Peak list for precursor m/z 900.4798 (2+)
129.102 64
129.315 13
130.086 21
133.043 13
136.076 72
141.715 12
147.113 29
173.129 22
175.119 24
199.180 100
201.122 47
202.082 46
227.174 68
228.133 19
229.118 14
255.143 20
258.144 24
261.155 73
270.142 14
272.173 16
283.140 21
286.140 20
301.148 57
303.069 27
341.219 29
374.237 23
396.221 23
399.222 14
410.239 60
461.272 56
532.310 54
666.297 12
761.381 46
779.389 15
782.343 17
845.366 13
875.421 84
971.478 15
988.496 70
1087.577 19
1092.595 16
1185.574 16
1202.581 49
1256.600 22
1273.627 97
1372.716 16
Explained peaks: 147.11 y1 +K; 261.16 y3 +GG; 374.24 y4 +I; 461.27 y5 +S; 532.31 y6 +A; 761.38 y8 +ND; 875.42 y9 +N; 988.50 y10 +I; 1087.58 y11 +V; 1202.58 y12 +D; 1273.63 y13 +A; 1372.72 y14 +V; 227.17 b2 +LI; 341.22 b3 +N; 129.10 y1-H2O; 130.09 y1-NH3; 971.48 y10-NH3; 1185.57 y12-NH3; 1256.60 y13-NH3; 410.24 b4-H2O; 199.18 a2; 173.13 int SI-CO; 201.12 int SI; 202.08 int NS; 228.13 int IN; 258.14 int SVA; 283.14 int NSV-H2O; 286.14 int VAD; 301.15 int NSV; 399.22 int ADVI
Matches:
  LINSVADVINNDASIGGK	0.99
Modifications: none
Theoretical neutral mass: 1798.9425 Da
Explained intensity: 80%
Measured neutral mass: 1798.945 Da
Residues the ladder does not order: N11-D12

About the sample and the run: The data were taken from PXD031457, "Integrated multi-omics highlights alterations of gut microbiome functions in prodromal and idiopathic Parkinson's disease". Experimental condition: organism: human gut metagenome; material: feces. The proteins were cleaved with trypsin. The experiment used Q Exactive HF as its mass spectrometer.